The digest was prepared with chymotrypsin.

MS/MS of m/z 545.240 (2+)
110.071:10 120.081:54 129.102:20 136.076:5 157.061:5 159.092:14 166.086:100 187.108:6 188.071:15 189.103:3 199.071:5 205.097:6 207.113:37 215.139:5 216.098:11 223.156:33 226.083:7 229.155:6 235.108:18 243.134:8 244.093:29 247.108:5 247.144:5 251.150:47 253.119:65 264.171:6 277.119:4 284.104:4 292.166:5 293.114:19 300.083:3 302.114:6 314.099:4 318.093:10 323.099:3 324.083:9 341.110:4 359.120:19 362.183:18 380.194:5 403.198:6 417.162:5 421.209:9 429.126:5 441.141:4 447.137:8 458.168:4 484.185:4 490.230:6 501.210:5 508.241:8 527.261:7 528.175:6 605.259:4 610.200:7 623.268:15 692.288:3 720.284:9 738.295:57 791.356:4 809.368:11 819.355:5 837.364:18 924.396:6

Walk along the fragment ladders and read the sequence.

For the precursor at m/z 545.240 in charge state 2+, the neutral mass is 1088.465 Da.

b series, read from the N-terminus, starting from a proton (1.007):
b2 292.166: +291.159 = possibly K + Y
b3 421.209: +129.043 = E
b4 508.241: +87.032 = S
b5 623.268: +115.027 = D
b6 738.295: +115.027 = D
b7 837.364: +99.069 = V
b8 924.396: +87.032 = S
Between the last b ion and the whole peptide (MH+ - H2O): 147.07 = F

The steps fix (291.159 Da)ESDDVSF, where a mass stands for residues that they leave open.

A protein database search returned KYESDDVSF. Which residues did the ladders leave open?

The gap of 291.159 is KY, calculated 291.158.
Calculated mass 1088.466 Da; observed 1088.465 Da.

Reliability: almost certain, 99%
Fragment assignments:
166.086 y1+
253.119 y2+
738.295 b6+
120.081 imm F
293.114 int(YE)
837.364 b7+
235.108 y2-H2O+
623.268 b5+
809.368 a7+
318.093 int(SDD)
421.209 b3+
720.284 b6-H2O+
447.137 int(ESDD)
508.241 b4+
924.396 b8+
264.171 a2+
403.198 b3-H2O+
490.230 b4-H2O+
187.108 int(VS)
819.355 b7-H2O+
417.162 int(SDDV)
136.076 imm Y
292.166 b2+
605.259 b5-H2O+
300.083 int(SDD-H2O)